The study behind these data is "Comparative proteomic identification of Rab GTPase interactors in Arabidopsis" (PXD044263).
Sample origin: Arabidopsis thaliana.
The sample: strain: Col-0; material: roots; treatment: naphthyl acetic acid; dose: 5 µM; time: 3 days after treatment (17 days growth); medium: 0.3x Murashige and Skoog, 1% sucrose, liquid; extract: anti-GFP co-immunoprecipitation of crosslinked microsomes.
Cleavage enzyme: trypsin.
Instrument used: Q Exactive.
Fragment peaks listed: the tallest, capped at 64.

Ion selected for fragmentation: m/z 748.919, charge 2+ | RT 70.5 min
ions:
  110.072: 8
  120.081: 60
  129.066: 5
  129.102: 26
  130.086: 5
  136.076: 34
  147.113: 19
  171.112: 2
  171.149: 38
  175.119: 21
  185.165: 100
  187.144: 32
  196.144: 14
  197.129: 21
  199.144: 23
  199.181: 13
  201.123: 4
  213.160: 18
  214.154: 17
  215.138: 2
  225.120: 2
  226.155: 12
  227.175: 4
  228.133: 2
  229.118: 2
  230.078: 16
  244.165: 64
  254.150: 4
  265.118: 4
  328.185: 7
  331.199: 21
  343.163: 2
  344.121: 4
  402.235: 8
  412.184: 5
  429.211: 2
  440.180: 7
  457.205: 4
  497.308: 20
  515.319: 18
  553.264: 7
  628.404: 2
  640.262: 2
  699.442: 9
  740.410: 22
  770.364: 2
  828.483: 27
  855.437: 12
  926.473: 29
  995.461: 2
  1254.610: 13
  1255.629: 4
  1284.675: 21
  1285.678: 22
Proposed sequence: VIGGDNIEAILASPK
Match confidence: 0.99
Other candidates: none found
Modifications: none
Elemental formula: C66H113N17O22
Order not shown by the fragments: V1-I2, G3-I7
Fragment assignments: y1-H2O at 129.102, y1-NH3 at 130.086, y1 at 147.113, int(IG) at 171.112, a2 at 185.165, int(IL-CO) at 199.181, b2 at 213.160, y2-H2O at 226.155, int(IL) at 227.175, int(NI) at 228.133, int(DN) at 230.078, y2 at 244.165, y3 at 331.199, int(DNI) at 343.163, int(GGDN) at 344.121, y4 at 402.235, y5-H2O at 497.308, y5 at 515.319, y6 at 628.404, y7 at 699.442, parent-NH3^2 at 740.410, y8 at 828.483, y13 at 1284.675, y13 M+1 at 1285.678